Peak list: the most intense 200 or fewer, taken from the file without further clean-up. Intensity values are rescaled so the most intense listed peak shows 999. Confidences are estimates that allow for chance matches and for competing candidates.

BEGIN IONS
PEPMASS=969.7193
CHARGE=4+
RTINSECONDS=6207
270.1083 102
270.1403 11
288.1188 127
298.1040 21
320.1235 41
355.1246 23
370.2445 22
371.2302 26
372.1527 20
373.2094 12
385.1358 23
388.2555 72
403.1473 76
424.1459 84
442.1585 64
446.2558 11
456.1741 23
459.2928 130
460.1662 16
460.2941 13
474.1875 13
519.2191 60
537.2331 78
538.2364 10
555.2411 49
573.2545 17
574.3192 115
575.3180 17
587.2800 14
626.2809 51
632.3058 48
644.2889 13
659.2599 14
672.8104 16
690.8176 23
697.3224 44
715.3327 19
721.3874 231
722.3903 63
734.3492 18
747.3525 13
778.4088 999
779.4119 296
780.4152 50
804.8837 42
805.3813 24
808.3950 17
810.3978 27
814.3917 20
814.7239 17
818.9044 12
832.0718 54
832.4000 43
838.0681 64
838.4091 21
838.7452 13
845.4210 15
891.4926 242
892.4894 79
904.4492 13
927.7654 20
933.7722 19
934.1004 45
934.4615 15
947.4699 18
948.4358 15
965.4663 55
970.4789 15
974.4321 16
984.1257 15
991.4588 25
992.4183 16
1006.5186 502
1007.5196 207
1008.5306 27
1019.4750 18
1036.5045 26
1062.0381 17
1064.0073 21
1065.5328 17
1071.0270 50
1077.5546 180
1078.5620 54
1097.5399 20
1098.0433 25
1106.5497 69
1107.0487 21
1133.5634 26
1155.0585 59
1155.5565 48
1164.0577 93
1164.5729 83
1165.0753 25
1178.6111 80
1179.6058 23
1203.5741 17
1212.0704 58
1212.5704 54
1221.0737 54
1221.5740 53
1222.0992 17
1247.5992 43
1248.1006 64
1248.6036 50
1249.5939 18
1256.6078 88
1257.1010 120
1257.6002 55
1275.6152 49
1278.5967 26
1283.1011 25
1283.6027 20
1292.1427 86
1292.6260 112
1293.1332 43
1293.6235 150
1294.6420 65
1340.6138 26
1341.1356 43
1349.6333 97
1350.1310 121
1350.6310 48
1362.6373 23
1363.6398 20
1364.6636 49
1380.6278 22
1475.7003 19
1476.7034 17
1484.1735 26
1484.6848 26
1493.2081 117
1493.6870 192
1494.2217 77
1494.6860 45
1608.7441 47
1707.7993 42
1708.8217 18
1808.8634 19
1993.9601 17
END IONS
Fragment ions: 778.4088 y7 | 1006.5186 y9 | 779.4119 y7+i | 891.4926 y8 | 721.3874 y6 | 1007.5196 y9+i | 1077.5546 y10 | 1293.6235 y12 | 459.2928 y4 | 288.1188 a3 | 1350.1310 b26^2+i | 1257.1010 b24^2+i | 1493.2081 b29^2 | 574.3192 y5 | 1292.6260 precursor^3 | 1349.6333 b26^2 | 1164.0577 b22^2 | 1256.6078 b24^2 | 1178.6111 y11 | 892.4894 y8+i | 403.1473 int(DTAD) | 388.2555 y3 | 1106.5497 b21^2 | 442.1585 b5-H2O | 838.0681 b24^3 | 722.3903 y6+i | 1155.0585 b22-H2O^2 | 1212.0704 b23-H2O^2 | 965.4663 b10 | 1257.6002 b24^2+2i | 1078.5620 y10+i | 1212.5704 b23-H2O^2+i | 1221.0737 b23^2 | 1221.5740 b23^2+i | 626.2809 b7-H2O | 780.4152 y7+2i | 1071.0270 b20^2 | 1248.6036 b13-H2O+i | 1364.6636 y13 | 555.2411 b6-H2O | 1275.6152 y12-H2O | 1350.6310 b26^2+2i | 1155.5565 b22-H2O^2+i | 1608.7441 b16 | 934.1004 b27^3+i | 697.3224 b8-H2O | 1341.1356 b26-NH3^2 | 1247.5992 b13-H2O | 1707.7993 b17 | 804.8837 b16^2 | 320.1235 int(GFD) | 810.3978 b9-H2O | 1008.5306 y9+2i | 1340.6138 b26-H2O^2 | 1133.5634 b12-H2O | 1484.6848 b29-H2O^2+i | 1484.1735 b29-H2O^2 | 371.2302 y3-NH3 | 1098.0433 b21-H2O^2+i | 1283.1011 b25-H2O^2 | 805.3813 b16^2+i | 1179.6058 y11+i | 355.1246 b4-H2O | 1362.6373 b14-H2O | 690.8176 b14^2 | 1380.6278 b14 | 370.2445 y3-H2O | 298.1040 b3-H2O | 838.4091 b24^3+i | 1107.0487 b21^2+i | 1097.5399 b21-H2O^2 | 372.1527 int(ADNA) | 814.3917 b23^3 | 1363.6398 b14-H2O+i | 1283.6027 b25-H2O^2+i | 1808.8634 b18 | 715.3327 b8 | 933.7722 b27^3 | 1475.7003 b15-H2O | 947.4699 b10-H2O | 814.7239 b23^3+i | 1993.9601 b19 | 1062.0381 b20-H2O^2 | 575.3180 y5+i | 573.2545 b6 | 1476.7034 b15-H2O+i | 460.1662 b5 | 644.2889 b7 | 460.2941 y4+i | 747.3525 b15^2 | 838.7452 b24^3+2i | 446.2558 y8^2
Possible peptides:
1. EADGSIAALHSVNDLDVTK(+57.02)FADNAADTADIGFDAQLK [0.70]
Neutral mass: 3874.848 Da

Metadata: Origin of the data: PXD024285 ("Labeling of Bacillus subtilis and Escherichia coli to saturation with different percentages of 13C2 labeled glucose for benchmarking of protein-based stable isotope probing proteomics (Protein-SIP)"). The study's record names Escherichia coli and Bacillus subtilis subsp. subtilis 6051-HGW. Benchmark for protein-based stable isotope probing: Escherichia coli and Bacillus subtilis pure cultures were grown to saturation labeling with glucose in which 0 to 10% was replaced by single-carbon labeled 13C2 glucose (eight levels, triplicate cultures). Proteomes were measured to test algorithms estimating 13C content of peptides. Sample details: strain: ATCC 6051; material: cells; medium: Bacillus minimal medium with glucose; treatment: glucose-2-13C labeling; dose: 0% 13C2 glucose (natural abundance). The sample was digested using trypsin. Tandem mass spectra were obtained on Q Exactive Plus by means of HCD fragmentation.